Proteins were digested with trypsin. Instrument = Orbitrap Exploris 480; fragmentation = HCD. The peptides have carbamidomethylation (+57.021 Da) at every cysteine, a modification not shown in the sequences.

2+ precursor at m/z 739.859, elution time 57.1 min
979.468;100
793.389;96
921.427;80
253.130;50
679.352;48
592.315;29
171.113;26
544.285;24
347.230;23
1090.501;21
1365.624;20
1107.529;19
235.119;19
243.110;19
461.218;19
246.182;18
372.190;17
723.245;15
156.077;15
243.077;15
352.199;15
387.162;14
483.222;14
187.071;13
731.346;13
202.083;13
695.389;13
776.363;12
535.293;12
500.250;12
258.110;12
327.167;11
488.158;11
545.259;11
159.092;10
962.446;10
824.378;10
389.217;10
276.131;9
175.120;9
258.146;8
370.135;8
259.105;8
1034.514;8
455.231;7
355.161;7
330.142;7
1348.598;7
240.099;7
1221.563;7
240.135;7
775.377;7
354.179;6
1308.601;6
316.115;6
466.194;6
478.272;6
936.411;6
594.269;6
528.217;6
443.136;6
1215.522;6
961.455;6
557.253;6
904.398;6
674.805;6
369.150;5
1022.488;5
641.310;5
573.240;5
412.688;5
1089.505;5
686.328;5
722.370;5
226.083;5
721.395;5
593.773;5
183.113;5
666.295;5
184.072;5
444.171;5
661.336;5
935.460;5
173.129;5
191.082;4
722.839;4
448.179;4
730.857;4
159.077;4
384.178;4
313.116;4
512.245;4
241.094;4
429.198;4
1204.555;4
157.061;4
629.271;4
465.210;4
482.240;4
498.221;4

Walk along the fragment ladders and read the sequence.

The precursor at m/z 739.859 with charge 2+ has a neutral mass of 1477.703 Da.

y ions in order from the C-terminus, measured from water plus a proton (19.018):
y2 246.182: +227.164 = a gap that may be K + V (this step gives no order)
y3 347.230: +101.048 = T
y4 478.272: +131.042 = M
y5 535.293: +57.021 = G
y6 592.315: +57.022 = G
y7 679.352: +87.037 = S
y8 793.389: +114.037 = N
y9 979.468: +186.079 = W
y10 1107.529: +128.061 = Q
y11 1221.563: +114.034 = N
y12 1308.601: +87.038 = S
y13 1365.624: +57.023 = G
Between the last y ion and the whole peptide (MH+): 113.09 = L/I

b series, read from the N-terminus, beginning at a proton (1.007):
b2 171.113: +170.106 = a gap that may be A + V, or G + L/I (this step gives no order)
b3 258.146: +87.033 = S
b4 372.190: +114.044 = N
b5 500.250: +128.060 = Q
b6 686.328: +186.078 = W

Combined: LGSNQWNSGGMT<227.164>. These steps give only the mass of each gap. L is written for L/I.

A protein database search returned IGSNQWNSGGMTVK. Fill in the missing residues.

Gap 227.164 -> VK (227.163)
Calculated mass 1477.698 Da; observed 1477.703 Da.

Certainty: 0.99
Annotation: imm W at 159.092, b2 at 171.113, internal SN-H2O at 184.072, internal SN at 202.083, b3-H2O at 240.135, internal GSN-H2O at 241.094, internal NQ at 243.110, y2 at 246.182, b3 at 258.146, internal GSN at 259.105, internal SNQ at 330.142, y3 at 347.230, b4-H2O at 354.179, b4-NH3 at 355.161, b4 at 372.190, internal GSNQ at 387.162, y4 at 478.272, b5-H2O at 482.240, b5-NH3 at 483.222, b5 at 500.250, y5 at 535.293, y10-H2O 2+ at 545.259, y6 at 592.315, y7-H2O at 661.336, y13-NH3 2+ at 674.805, y7 at 679.352, b6 at 686.328, precursor-H2O 2+ at 730.857, precursor-NH3 2+ at 731.346, y8-H2O at 775.377, y8-NH3 at 776.363, y8 at 793.389, y9-H2O at 961.455, y9-NH3 at 962.446, y9 at 979.468, y10-NH3 at 1090.501, y10 at 1107.529, y11-NH3 at 1204.555, b12-H2O at 1215.522, y11 at 1221.563, y12 at 1308.601, y13-NH3 at 1348.598, y13 at 1365.624
Likely co-fragmented peptide: GEEQLPPCGSTFR (2+, m/z 739.34): y1 at 175.120, b2 at 187.071, b3 at 316.115, b4 at 444.171, y7 at 824.378, y8 at 921.427, y9 at 1034.514